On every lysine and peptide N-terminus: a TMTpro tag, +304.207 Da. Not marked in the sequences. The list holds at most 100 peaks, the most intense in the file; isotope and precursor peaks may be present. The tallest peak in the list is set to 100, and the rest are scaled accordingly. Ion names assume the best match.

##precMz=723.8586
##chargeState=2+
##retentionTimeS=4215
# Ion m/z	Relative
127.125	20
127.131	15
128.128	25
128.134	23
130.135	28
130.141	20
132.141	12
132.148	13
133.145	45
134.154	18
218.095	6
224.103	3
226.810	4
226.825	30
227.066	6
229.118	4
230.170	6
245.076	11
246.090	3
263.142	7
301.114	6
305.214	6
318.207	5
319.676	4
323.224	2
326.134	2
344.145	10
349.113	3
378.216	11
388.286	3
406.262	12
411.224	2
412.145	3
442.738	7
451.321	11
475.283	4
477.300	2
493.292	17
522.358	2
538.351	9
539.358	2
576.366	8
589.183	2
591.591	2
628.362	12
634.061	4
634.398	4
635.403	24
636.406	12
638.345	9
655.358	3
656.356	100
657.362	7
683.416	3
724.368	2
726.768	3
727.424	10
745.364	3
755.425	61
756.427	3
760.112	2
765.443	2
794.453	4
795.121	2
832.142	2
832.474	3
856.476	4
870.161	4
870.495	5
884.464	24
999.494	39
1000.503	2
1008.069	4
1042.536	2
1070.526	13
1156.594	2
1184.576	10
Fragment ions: 656.356 b3, 755.425 b4, 133.145 tag reporter, 999.494 b6, 130.135 tag reporter, 128.128 tag reporter, 884.464 b5, 128.134 tag reporter, 130.141 tag reporter, 127.125 tag reporter, 134.154 tag reporter, 493.292 b2, 127.131 tag reporter, 132.148 tag reporter, 1070.526 b7, 406.262 b1, 628.362 a3, 132.141 tag reporter, 245.076 int ED, 344.145 int VED, 1184.576 b8, 727.424 a4, 638.345 b3-H2O, 657.362 b3 isotope, 263.142 y2, 305.214 whole tag, 218.095 int NM-CO, 301.114 int DAN, 227.066 int ED-H2O, 229.118 int VE, 475.283 b2-H2O, 856.476 a5, 246.090 int NM, 756.427 b4 isotope, 1000.503 b6 isotope, 326.134 int VED-H2O, 1042.536 a7
First choice: TSYVEDANML, 99%
Molecular formula: C56[13C]7H100N12[15N]2O22S
Calculated mass: 1445.7033 Da
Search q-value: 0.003
Source protein: Large ribosomal subunit protein bL35 (rpmI, Q6MMK4)
Species: Bdellovibrio bacteriovorus
Neutral mass: 1445.703 Da
Peptide ends: one end was not made by the enzyme
Order taken from the database: M9-L10

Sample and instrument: The proteins underwent trypsin digestion. Instrument for these spectra: Orbitrap Fusion Lumos.